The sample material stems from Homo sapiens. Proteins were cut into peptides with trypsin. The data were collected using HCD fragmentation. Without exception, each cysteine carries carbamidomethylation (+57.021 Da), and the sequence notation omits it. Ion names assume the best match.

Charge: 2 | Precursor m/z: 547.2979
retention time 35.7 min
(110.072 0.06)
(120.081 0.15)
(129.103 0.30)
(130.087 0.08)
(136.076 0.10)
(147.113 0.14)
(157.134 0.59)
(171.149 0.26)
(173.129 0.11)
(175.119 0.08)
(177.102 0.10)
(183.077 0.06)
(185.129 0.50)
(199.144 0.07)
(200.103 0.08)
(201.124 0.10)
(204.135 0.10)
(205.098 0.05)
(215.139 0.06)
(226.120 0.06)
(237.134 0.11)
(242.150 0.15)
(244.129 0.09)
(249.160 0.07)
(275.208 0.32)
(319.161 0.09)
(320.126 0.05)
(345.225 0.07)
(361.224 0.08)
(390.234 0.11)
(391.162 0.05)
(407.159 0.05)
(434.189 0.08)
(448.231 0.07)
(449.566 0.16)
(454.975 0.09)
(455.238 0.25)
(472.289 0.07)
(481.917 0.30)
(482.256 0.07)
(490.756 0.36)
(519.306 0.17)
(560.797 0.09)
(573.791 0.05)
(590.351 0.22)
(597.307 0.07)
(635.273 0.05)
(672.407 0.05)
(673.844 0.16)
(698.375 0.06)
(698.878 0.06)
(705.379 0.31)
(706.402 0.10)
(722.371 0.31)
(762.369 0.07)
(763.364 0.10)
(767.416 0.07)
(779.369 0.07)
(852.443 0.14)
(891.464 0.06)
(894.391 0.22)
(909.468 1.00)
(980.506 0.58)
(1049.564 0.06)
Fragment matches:
147.113  y1
275.208  y2
390.234  y3
590.351  y5
705.379  y6
852.443  y7
909.468  y8
455.238  y8^2+
980.506  y9
490.756  y9^2+
185.129  b2
242.150  b3
129.103  y1-18
130.087  y1-17
891.464  y8-18
157.134  a2
173.129  int SI-28
177.102  int GF-28
201.124  int SI
205.098  int GF
244.129  int DK
320.126  int GFD
391.162  int AGFD
407.159  int GFDS
120.081  imm F
Possible identities:
1. IAGFDSIDKK (firm)
Mods: none; Molecular formula: C49H80N12O16; Monoisotopic mass: 1092.5815 Da; Share of listed intensity explained: 60%; Source protein: Mediator of RNA polymerase II transcription subunit 12-like protein (MED12L, Q86YW9); Protein's organism: Homo sapiens; Observed mass: 1092.581 Da; Residues the ladder does not order: S6-I7